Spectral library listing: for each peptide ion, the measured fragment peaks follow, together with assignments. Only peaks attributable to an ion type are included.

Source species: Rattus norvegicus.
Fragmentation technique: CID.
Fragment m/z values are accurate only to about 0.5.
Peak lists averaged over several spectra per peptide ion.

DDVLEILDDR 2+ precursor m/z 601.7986
1) 405.20 999 [y3]
2) 760.40 963 [y6]
3) 798.40 768 [b7]
4) 873.40 700 [y7]
5) 631.30 665 [y5]
6) 518.30 655 [y4]
7) 572.20 560 [b5]
8) 761.50 437 [y6 13C]
9) 685.20 399 [b6]
10) 874.40 341 [y7 13C]
11) 443.00 310 [b4]
12) 330.20 285 [b3]
13) 799.30 228 [b7 13C]
14) 290.10 211 [y2]
15) 686.30 187 [b6 13C]
16) 592.70 185 [prec-H2O^2]
17) 519.20 169 [y4 13C]
18) 972.30 141 [y8]
19) 231.10 106 [b2]
20) 554.30 87 [b5-H2O]
21) 406.30 86 [y3 13C]
22) 780.40 75 [b7-H2O]
23) 770.30 46 [a7]
24) 302.10 37 [a3]
25) 613.30 34 [y5-H2O]
Confidence in the match: confident

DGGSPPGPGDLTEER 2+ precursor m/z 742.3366
1) 584.50 999 [y11^2]
2) 1070.60 39 [y10]
3) 627.70 39 [y12^2]
4) 1167.50 36 [y11]
5) 916.40 26 [y8]
6) 1168.50 21 [y11 13C]
7) 1071.60 16 [y10 13C]
8) 917.50 12 [y8 13C]
Confidence in the match: confident

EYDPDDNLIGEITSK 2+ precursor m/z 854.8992
1) 634.30 999 [y6]
2) 651.50 968 [y12^2]
3) 944.30 591 [b8-H2O]
4) 1301.60 574 [y12]
5) 709.10 493 [y13^2]
6) 747.40 362 [y7]
7) 1302.70 297 [y12 13C]
8) 635.40 241 [y6 13C]
9) 448.30 225 [y4]
10) 974.50 216 [y9]
11) 1075.30 195 [b9]
12) 335.30 144 [y3]
13) 1416.60 136 [y13]
14) 748.50 111 [y7 13C]
15) 962.30 94 [b8]
16) 390.20 88 [b3-H2O]
17) 1089.60 87 [y10]
18) 1261.50 84 [b11]
19) 642.30 82 [y12-H2O^2]
20) 1076.40 81 [b9 13C]
21) 975.60 75 [y9 13C]
22) 1417.60 71 [y13 13C]
23) 735.20 63 [b6]
24) 577.30 53 [y5]
Confidence in the match: confident

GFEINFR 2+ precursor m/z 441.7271
1) 678.30 999 [y5]
2) 549.30 651 [y4]
3) 205.00 384 [b2]
4) 432.80 358 [prec-H2O^2]
5) 177.10 294 [a2]
6) 436.30 251 [y3]
7) 334.10 192 [b3]
8) 679.40 192 [y5 13C]
9) 550.30 170 [y4 13C]
10) 322.20 151 [y2]
11) 419.30 130 [a4 or y3-NH3]
12) 330.80 91 [y5-H2O^2]
13) 339.70 85 [y5^2]
14) 175.10 61 [y1]
15) 561.20 48 [b5]
16) 691.20 32 [b6-NH3]
17) 413.30 30 [y6^2]
18) 708.30 26 [b6]
19) 660.40 24 [y5-H2O]
20) 544.20 22 [b5-NH3]
21) 562.20 11 [b5 13C]
Confidence in the match: confident